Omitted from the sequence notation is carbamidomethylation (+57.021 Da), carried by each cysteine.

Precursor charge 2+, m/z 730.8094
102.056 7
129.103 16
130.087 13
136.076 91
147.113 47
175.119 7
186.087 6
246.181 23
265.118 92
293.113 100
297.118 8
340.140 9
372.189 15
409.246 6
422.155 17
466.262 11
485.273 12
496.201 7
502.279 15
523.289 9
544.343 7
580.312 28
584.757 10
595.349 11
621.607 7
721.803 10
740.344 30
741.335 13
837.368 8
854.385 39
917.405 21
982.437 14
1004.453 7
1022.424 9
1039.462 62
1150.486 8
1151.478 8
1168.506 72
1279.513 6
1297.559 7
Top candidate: YEEGQNCGGGYVK
Match confidence: 99%
Modifications: only the fixed ones | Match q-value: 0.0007 | Protein match: Cnx-1 (WBGene00118130, A0A2A6CHY3) | Residues: 166-178
Assigned peaks: 147.113 -> y1 | 246.181 -> y2 | 409.246 -> y3 | 466.262 -> y4 | 523.289 -> y5 | 580.312 -> y6 | 740.344 -> y7 | 854.385 -> y8 | 982.437 -> y9 | 1039.462 -> y10 | 1168.506 -> y11 | 584.757 -> y11(2+) | 1297.559 -> y12 | 293.113 -> b2 | 422.155 -> b3 | 129.103 -> y1-H2O | 130.087 -> y1-NH3 | 837.368 -> y8-NH3 | 1150.486 -> y11-H2O | 1151.478 -> y11-NH3 | 265.118 -> a2 | 721.803 -> precursor-H2O(2+) | 186.087 -> int(GQ) | 102.056 -> imm(E) | 136.076 -> imm(Y)

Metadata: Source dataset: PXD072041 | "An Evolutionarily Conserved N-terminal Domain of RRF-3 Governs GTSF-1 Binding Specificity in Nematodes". Organisms in this study: Caenorhabditis briggsae and Pristionchus pacificus. The study tests whether the nematode GTSF-1 binds the RNA-dependent RNA polymerase RRF-3, rather than PIWI, across nematode species, and maps the binding domain. Immunoprecipitation with mass spectrometry of GTSF-1 from gravid adult lysates of C. briggsae and P. pacificus was compared with rabbit IgG control pull-downs or gtsf-1 deletion animals, with 4 biological replicates. Proteins were digested with trypsin. The instrument was Q Exactive Plus, and the fragmentation method was HCD.